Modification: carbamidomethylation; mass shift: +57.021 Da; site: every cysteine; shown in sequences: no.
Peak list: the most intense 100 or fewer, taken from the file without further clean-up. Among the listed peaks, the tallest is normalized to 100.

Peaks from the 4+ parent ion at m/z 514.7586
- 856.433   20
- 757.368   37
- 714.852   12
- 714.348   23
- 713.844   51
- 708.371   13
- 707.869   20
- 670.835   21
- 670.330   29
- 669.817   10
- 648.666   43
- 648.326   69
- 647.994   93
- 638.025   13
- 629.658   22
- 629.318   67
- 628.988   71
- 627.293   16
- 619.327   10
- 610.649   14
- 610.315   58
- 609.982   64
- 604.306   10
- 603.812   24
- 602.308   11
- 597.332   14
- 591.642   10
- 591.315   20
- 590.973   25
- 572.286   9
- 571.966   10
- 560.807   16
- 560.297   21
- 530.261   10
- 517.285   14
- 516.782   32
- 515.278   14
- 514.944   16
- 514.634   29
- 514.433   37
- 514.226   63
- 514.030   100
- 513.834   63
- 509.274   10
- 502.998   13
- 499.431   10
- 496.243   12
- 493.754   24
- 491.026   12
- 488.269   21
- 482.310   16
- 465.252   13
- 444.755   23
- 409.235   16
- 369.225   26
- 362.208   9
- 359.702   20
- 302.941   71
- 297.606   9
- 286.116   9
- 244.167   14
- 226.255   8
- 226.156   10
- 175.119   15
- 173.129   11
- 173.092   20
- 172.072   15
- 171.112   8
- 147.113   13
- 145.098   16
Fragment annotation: 175.119 (y(1) +R), 619.327 (y(6)), 359.702 (y(7)^2+ +V), 409.235 (y(8)^2+ +V), 444.755 (y(9)^2+ +A), 488.269 (y(10)^2+ +S), 516.782 (y(11)^2+ +G), 560.297 (y(12)^2+ +S), 603.812 (y(13)^2+ +S), 571.966 (y(17)^3+), 590.973 (y(18)^3+ +G), 609.982 (y(19)^3+ +G), 628.988 (y(20)^3+ +G), 647.994 (y(21)^3+ +G), 172.072 (b(3) +GGG), 286.116 (b(5) +GG), 669.817 (b(16)^2+), 602.308 (y(6)-17), 171.112 (int(AV)), 517.285 (y(11)^2+ M+1), 610.315 (y(19)^3+ M+1), 610.649 (y(19)^3+ M+2), 629.318 (y(20)^3+ M+1), 629.658 (y(20)^3+ M+2), 648.326 (y(21)^3+ M+1), 648.666 (y(21)^3+ M+2)
Match: GGGGGGFRGFSSGSAVVSGGSRR - 99%
Modified residues: none
Error: +2.8 ppm
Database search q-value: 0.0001
From protein: Keratin, type II cytoskeletal 2 epidermal (KRT2, P35908)
Organism: Homo sapiens
Precursor neutral mass: 2055.005 Da
Order taken from the database: F7-F10, S18-R22

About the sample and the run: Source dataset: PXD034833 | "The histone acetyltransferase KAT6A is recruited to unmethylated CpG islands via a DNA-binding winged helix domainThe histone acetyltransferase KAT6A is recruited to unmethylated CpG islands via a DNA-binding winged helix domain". Organism: Homo sapiens. Conditions of this sample: strain: HEK293; material: cells; extract: FLAG immunoprecipitation. Enzyme used for proteolysis: trypsin. Mass spectrometer: Q Exactive HF. Fragmentation method: HCD.